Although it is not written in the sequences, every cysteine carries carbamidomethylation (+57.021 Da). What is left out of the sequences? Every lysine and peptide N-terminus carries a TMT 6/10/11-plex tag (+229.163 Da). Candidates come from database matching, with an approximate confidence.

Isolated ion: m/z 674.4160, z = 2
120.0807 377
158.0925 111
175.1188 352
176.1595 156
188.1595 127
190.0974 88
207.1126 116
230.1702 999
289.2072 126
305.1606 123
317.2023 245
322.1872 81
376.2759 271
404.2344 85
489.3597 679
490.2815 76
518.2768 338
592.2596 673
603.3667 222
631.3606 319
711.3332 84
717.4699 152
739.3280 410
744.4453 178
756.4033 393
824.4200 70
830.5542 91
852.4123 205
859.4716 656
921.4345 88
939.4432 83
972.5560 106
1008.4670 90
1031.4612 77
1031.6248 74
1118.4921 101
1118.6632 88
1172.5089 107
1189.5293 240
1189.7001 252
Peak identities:
y1+ +K	376.2759
y2+ +L	489.3597
y4+ +LD	717.4699
y5+ +L	830.5542
y7+ +SN	1031.6248
b1+ +S	317.2023
b2+ +S	404.2344
b3+ +N	518.2768
b4+ +L	631.3606
b5+ +L	744.4453
b6+ +D	859.4716
b7+ +L	972.5560
a1+	289.2072
a3+	490.2815
a4+	603.3667
whole tag	230.1702
Best candidate: SSNLLDLK (almost certain, 99%)
Modified residues: only the fixed ones
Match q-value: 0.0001
Source protein: Histone-arginine methyltransferase CARM1 (CARM1, Q86X55)
Organism: Homo sapiens
Observed mass: 1346.817 Da
Residues the ladder does not order: none

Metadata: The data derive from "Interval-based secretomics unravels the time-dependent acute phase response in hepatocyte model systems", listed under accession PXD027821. The sample was taken from Homo sapiens. Experimental condition: material: secretome (cell culture supernatant). Proteolytic enzyme: trypsin. Mass spectrometer: Q Exactive.